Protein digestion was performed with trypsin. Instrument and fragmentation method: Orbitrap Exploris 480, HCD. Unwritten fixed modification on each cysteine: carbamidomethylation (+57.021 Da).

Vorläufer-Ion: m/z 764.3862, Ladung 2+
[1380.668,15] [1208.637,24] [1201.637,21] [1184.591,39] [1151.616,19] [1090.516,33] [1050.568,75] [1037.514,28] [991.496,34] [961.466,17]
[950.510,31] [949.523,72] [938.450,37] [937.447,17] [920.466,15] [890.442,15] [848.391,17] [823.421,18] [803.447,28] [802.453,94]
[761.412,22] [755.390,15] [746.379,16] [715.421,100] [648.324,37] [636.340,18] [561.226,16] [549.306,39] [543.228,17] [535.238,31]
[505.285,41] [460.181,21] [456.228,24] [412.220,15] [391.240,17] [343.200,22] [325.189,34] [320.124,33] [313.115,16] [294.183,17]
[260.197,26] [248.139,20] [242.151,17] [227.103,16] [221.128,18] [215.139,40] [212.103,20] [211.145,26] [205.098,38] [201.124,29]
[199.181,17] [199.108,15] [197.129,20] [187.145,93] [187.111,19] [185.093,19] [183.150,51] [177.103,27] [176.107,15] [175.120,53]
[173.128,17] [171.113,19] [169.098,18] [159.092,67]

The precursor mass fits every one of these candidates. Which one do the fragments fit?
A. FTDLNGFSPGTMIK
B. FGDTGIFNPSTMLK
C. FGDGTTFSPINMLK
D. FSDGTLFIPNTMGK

Answer: C, FGDGTTFSPINMLK.

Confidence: probable, 90%
Peak annotations: 177.103 (a2), 205.098 (b2), 260.197 (y2), 320.124 (b3), 325.189 (int. PIN), 391.240 (y3), 412.220 (int. SPIN), 456.228 (int. PINM), 460.181 (b5-H2O), 505.285 (y4), 561.226 (b6-H2O), 715.421 (y6), 802.453 (y7), 949.523 (y8), 1050.568 (y9), 1151.616 (y10), 1208.637 (y11), 1380.668 (y13)